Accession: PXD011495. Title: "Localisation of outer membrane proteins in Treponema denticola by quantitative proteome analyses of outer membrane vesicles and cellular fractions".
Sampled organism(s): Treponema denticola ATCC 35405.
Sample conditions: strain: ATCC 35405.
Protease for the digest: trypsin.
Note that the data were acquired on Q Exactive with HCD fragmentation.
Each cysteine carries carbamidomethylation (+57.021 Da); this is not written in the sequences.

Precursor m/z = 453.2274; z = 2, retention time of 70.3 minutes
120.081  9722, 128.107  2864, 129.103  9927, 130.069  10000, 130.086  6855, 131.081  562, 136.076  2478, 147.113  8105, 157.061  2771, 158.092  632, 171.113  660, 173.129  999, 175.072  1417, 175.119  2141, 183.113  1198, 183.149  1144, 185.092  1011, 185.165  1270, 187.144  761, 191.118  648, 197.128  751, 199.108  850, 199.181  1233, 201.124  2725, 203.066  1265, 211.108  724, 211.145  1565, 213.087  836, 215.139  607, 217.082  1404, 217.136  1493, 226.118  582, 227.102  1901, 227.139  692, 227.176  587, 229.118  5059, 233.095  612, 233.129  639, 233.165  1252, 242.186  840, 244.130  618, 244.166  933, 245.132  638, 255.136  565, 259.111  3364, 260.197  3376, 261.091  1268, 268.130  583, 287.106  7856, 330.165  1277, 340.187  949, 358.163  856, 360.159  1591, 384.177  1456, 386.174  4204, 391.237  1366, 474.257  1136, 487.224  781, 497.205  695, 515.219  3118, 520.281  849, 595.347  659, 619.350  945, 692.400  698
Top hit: [Delta:H(2)C(2)]-MEVEMIK
Confidence: 85%
Could also be: none close
PTMs: an acetaldehyde adduct on the N-terminus; Precursor error: +0.5 ppm; Share of listed intensity explained: 50%; Bond coverage: 5 of 6; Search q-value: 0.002; From protein: TIGR00266 family protein (TDE_0845, Q73PF4); Position in protein: 173-179; Organism: Treponema denticola; Measured neutral mass: 904.440 Da
Ion assignments: 129.103 = y1-H2O, 130.069 = a1, 130.086 = y1-NH3, 147.113 = y1, 242.186 = y2-H2O, 259.111 = a2, 260.197 = y2, 287.106 = b2, 358.163 = int EVE, 360.159 = int VEM, 386.174 = b3, 391.237 = y3, 487.224 = a4, 497.205 = b4-H2O, 515.219 = b4, 520.281 = y4, 619.350 = y5